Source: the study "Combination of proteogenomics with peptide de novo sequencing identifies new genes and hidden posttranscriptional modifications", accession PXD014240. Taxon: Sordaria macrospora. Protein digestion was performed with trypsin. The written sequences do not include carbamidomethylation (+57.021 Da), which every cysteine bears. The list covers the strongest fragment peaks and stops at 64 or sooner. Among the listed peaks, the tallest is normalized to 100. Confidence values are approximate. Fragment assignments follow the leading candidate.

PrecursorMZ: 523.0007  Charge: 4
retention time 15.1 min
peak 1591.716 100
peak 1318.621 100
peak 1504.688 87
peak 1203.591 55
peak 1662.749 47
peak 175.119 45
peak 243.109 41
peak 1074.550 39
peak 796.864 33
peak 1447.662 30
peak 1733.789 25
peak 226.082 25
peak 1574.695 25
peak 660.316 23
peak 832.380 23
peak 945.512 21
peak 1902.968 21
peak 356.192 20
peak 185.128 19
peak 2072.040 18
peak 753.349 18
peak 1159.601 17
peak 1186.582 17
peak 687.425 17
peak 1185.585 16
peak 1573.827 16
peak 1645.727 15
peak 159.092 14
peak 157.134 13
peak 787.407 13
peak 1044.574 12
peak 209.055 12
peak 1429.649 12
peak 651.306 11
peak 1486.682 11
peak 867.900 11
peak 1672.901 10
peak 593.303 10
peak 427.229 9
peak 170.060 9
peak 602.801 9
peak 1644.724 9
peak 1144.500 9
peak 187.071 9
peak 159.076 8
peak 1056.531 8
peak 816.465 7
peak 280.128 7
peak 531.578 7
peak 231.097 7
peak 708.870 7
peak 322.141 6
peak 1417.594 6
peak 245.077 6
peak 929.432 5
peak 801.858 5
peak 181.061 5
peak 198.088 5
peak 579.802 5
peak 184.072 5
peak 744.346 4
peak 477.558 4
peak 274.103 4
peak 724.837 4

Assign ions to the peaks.
157.134 is LA-CO internal | 159.076 is AS internal | 175.119 is y1 | 185.128 is LA internal | 187.071 is GE internal | 226.082 is b2-NH3 | 243.109 is b2 | 245.077 is ED internal | 274.103 is SGE internal | 356.192 is b3 | 427.229 is b4 | 651.306 is y10-NH3++ | 687.425 is y5 | 753.349 is b8-H2O | 816.465 is y6 | 945.512 is y7 | 1074.550 is y8 | 1185.585 is y9-H2O | 1186.582 is y9-H2O iso1 | 1203.591 is y9 | 1318.621 is y10 | 1429.649 is y11-H2O | 1447.662 is y11 | 1486.682 is y12-H2O | 1504.688 is y12 | 1574.695 is y13-NH3 | 1591.716 is y13 | 1645.727 is y14-NH3 | 1662.749 is y14 | 1733.789 is y15

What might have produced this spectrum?
1. NQLAASGEDEEEEKRLDR, near certain

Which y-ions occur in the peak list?
y1, y5, y6, y7, y8, y9, y10, y11, y12, y13, y14 and y15.

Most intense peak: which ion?
m/z 1591.716 is identified as y13, representing the last 13 residues (SGEDEEEEKRLDR), charge 1+.

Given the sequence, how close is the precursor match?
Theory gives m/z 523.0003; the error is then +0.8 ppm.